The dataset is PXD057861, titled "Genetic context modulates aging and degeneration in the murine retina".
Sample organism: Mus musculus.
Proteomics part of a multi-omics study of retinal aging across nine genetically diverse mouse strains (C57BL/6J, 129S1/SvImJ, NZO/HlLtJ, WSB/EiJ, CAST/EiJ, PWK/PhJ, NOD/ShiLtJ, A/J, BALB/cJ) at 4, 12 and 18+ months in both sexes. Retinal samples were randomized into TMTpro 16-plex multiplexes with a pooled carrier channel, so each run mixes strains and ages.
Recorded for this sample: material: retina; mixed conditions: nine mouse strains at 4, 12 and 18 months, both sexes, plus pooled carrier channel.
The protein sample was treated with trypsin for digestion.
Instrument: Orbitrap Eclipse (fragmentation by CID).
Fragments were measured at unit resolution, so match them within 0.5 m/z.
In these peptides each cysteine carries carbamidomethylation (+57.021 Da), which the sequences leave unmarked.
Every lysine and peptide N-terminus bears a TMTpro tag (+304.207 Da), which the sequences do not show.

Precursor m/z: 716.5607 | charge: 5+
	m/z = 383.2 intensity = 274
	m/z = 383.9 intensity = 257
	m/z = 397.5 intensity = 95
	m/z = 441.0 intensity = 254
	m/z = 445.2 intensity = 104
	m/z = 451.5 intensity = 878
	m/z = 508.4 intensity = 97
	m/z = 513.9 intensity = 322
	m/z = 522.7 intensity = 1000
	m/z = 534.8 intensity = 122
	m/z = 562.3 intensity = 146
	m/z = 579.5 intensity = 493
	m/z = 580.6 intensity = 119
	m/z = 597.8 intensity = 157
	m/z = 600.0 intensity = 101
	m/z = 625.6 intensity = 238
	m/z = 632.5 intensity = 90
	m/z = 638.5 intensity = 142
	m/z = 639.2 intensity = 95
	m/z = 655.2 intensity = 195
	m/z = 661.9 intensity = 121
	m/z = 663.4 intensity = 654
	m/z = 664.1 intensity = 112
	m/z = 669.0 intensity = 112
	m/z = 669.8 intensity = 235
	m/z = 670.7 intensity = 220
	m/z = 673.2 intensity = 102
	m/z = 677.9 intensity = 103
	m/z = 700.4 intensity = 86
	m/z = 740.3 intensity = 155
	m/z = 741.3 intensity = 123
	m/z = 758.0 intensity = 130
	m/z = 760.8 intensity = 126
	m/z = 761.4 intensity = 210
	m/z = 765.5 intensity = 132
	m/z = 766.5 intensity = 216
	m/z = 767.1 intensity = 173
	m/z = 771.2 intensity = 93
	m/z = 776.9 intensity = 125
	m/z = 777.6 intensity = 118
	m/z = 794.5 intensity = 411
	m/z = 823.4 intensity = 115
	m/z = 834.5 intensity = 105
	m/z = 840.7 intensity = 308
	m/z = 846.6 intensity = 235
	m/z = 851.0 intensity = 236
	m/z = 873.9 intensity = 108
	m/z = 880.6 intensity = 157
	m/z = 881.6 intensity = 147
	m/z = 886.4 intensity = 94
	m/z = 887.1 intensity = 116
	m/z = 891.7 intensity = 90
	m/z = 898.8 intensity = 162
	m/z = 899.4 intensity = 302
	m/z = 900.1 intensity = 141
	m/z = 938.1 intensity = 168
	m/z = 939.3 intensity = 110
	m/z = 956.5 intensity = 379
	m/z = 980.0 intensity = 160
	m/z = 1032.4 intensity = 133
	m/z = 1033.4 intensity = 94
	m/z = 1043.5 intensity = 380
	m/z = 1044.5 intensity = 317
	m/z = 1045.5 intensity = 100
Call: SFVQNYPVVSIEDPFDQDDWGAWQK, probability 99%
Formula: C153[13C]14H238N34[15N]4O49
Explained intensity: 28%
Bonds covered: 9 of 24
From protein: Alpha-enolase (Eno1, P17182)
Taxon: Mus musculus
Precursor neutral mass: 3577.767 Da
Residues the ladder does not order: S1-V3, P7-E12, P14-A22
Ion assignments:
	m/z = 383.2 intensity = 274 ann = none
	m/z = 383.9 intensity = 257 ann = none
	m/z = 397.5 intensity = 95 ann = none
	m/z = 441.0 intensity = 254 ann = none
	m/z = 445.2 intensity = 104 ann = none
	m/z = 451.5 intensity = 878 ann = y1
	m/z = 508.4 intensity = 97 ann = none
	m/z = 513.9 intensity = 322 ann = none
	m/z = 522.7 intensity = 1000 ann = none
	m/z = 534.8 intensity = 122 ann = none
	m/z = 562.3 intensity = 146 ann = none
	m/z = 579.5 intensity = 493 ann = y2
	m/z = 580.6 intensity = 119 ann = y2 13C
	m/z = 597.8 intensity = 157 ann = none
	m/z = 600.0 intensity = 101 ann = none
	m/z = 625.6 intensity = 238 ann = none
	m/z = 632.5 intensity = 90 ann = none
	m/z = 638.5 intensity = 142 ann = b3
	m/z = 639.2 intensity = 95 ann = none
	m/z = 655.2 intensity = 195 ann = none
	m/z = 661.9 intensity = 121 ann = none
	m/z = 663.4 intensity = 654 ann = none
	m/z = 664.1 intensity = 112 ann = none
	m/z = 669.0 intensity = 112 ann = none
	m/z = 669.8 intensity = 235 ann = none
	m/z = 670.7 intensity = 220 ann = none
	m/z = 673.2 intensity = 102 ann = none
	m/z = 677.9 intensity = 103 ann = none
	m/z = 700.4 intensity = 86 ann = none
	m/z = 740.3 intensity = 155 ann = none
	m/z = 741.3 intensity = 123 ann = none
	m/z = 758.0 intensity = 130 ann = none
	m/z = 760.8 intensity = 126 ann = none
	m/z = 761.4 intensity = 210 ann = none
	m/z = 765.5 intensity = 132 ann = y3
	m/z = 766.5 intensity = 216 ann = b4
	m/z = 767.1 intensity = 173 ann = none
	m/z = 771.2 intensity = 93 ann = none
	m/z = 776.9 intensity = 125 ann = none
	m/z = 777.6 intensity = 118 ann = none
	m/z = 794.5 intensity = 411 ann = none
	m/z = 823.4 intensity = 115 ann = none
	m/z = 834.5 intensity = 105 ann = b12(2+)
	m/z = 840.7 intensity = 308 ann = none
	m/z = 846.6 intensity = 235 ann = none
	m/z = 851.0 intensity = 236 ann = none
	m/z = 873.9 intensity = 108 ann = none
	m/z = 880.6 intensity = 157 ann = b5
	m/z = 881.6 intensity = 147 ann = none
	m/z = 886.4 intensity = 94 ann = none
	m/z = 887.1 intensity = 116 ann = none
	m/z = 891.7 intensity = 90 ann = none
	m/z = 898.8 intensity = 162 ann = none
	m/z = 899.4 intensity = 302 ann = y12(2+)
	m/z = 900.1 intensity = 141 ann = none
	m/z = 938.1 intensity = 168 ann = none
	m/z = 939.3 intensity = 110 ann = none
	m/z = 956.5 intensity = 379 ann = y13(2+)
	m/z = 980.0 intensity = 160 ann = none
	m/z = 1032.4 intensity = 133 ann = none
	m/z = 1033.4 intensity = 94 ann = none
	m/z = 1043.5 intensity = 380 ann = b6
	m/z = 1044.5 intensity = 317 ann = b6 13C
	m/z = 1045.5 intensity = 100 ann = none